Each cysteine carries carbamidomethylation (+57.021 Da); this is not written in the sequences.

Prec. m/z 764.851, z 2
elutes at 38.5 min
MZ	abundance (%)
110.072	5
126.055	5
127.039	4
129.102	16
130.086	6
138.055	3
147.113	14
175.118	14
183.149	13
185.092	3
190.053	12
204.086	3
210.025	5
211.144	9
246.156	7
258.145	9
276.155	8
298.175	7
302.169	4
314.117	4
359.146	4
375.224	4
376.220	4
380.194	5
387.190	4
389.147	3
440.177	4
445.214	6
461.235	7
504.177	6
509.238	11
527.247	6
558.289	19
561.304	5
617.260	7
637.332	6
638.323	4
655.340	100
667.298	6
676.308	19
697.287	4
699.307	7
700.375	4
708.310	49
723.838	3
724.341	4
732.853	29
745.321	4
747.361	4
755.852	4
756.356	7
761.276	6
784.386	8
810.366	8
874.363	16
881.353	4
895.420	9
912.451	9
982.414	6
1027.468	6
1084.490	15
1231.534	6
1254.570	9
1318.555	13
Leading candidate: LPSM(+15.99)GDQEPPGQEK
Posterior probability: 0.99
Not ruled out: none in contention
Mods: oxidation on M4
Chemical formula: C63H101N17O25S
Explained intensity: 76%
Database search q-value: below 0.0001
Protein: Cystine/glutamate transporter (Slc7a11, Q9WTR6)
Order not fixed by the main ion series: G11-Q12
Marked peaks: 129.102 y1-H2O+, 130.086 y1-NH3+, 147.113 y1+, 183.149 a2+, 185.092 internal PS, 211.144 b2+, 258.145 y2-H2O+, 276.155 y2+, 298.175 b3+, 380.194 internal PPGQ, 387.190 y3-NH3+, 389.147 internal PSM(+15.99)G, 445.214 b4+, 461.235 y4+, 504.177 internal PSM(+15.99)GD, 509.238 internal PPGQE, 558.289 y5+, 617.260 b6+, 637.332 y6-H2O+, 638.323 y6-NH3+, 655.340 y6+, 676.308 y13-CH4SO++, 699.307 y13-H2O++, 708.310 y13++, 732.853 p-CH4SO++, 745.321 b7+, 755.852 p-H2O++, 756.356 p-H2O++ isotope, 784.386 y7+, 810.366 b8-CH4SO+, 874.363 b8+, 895.420 y8-NH3+, 912.451 y8+, 1027.468 y9+, 1084.490 y10+, 1231.534 y11+, 1318.555 y12+

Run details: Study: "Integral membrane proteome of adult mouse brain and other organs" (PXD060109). The biological material was derived from Mus musculus. Experimental condition: genotype: wild type; material: forebrain; extract: integral membrane fraction (carbonate-extracted); time: adult. The peptides come from proteins digested with trypsin.